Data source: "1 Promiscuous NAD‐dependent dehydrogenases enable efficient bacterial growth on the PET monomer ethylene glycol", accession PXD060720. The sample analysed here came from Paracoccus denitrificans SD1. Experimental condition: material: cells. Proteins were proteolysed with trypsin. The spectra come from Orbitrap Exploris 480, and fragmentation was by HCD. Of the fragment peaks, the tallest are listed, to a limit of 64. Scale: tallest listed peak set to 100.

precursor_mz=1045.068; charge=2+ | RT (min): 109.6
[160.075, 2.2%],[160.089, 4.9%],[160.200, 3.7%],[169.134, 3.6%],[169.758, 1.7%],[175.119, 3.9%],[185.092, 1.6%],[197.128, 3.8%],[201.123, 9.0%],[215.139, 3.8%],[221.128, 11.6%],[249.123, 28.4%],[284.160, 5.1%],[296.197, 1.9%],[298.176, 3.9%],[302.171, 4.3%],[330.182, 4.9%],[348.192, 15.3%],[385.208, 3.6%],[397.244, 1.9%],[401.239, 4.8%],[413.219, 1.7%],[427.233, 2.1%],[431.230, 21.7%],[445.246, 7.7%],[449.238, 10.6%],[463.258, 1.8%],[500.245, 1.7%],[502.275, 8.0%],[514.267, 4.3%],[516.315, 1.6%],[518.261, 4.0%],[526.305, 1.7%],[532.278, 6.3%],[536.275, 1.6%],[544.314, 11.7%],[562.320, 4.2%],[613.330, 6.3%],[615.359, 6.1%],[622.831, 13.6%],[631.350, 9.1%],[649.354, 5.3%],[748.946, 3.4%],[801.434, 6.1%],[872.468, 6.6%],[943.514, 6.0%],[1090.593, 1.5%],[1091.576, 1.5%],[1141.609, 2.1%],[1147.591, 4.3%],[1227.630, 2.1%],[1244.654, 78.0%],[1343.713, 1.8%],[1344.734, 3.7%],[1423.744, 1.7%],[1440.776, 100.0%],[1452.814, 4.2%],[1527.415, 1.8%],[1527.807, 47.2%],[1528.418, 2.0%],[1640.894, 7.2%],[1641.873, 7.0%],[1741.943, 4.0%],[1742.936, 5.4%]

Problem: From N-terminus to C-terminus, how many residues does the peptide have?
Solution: It contains 19 residues.

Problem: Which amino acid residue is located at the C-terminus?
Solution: R, that is, arginine.

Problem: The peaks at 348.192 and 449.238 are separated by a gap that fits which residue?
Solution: Difference 101.046, in line with threonine (T) (residue mass 101.048).

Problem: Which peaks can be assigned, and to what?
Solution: 169.134 internal PV-28 | 175.119 y1 | 185.092 internal SP | 197.128 internal PV | 201.123 internal VT | 215.139 internal TL | 221.128 a2 | 249.123 b2 | 284.160 internal SPV | 298.176 internal LSP | 302.171 internal TLS | 330.182 b3-18 | 348.192 b3 | 397.244 internal LSPV | 401.239 internal VTLS | 431.230 y3 | 449.238 b4 | 502.275 y4 | 544.314 b5-18 | 562.320 b5 | 615.359 y5 | 622.831 y11^2 | 631.350 b6-18 | 649.354 b6 | 801.434 y6 | 872.468 y7 | 943.514 y8 | 1090.593 y9 | 1147.591 y10 | 1227.630 y11-17 | 1244.654 y11 | 1343.713 y12 | 1423.744 y13-17 | 1440.776 y13 | 1527.807 y14 | 1640.894 y15 | 1741.943 y16 | 1742.936 y16+i

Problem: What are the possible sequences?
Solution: TFVTLSPVPGFAAWLAQQR
Assignment confidence: confident

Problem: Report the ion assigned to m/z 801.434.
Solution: m/z 801.434: y6, the last 6 residues (WLAQQR), charge 1+.

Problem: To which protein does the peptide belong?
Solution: Malonyl-CoA decarboxylase (Pden_1720, A1B2S3), residues 308 to 326.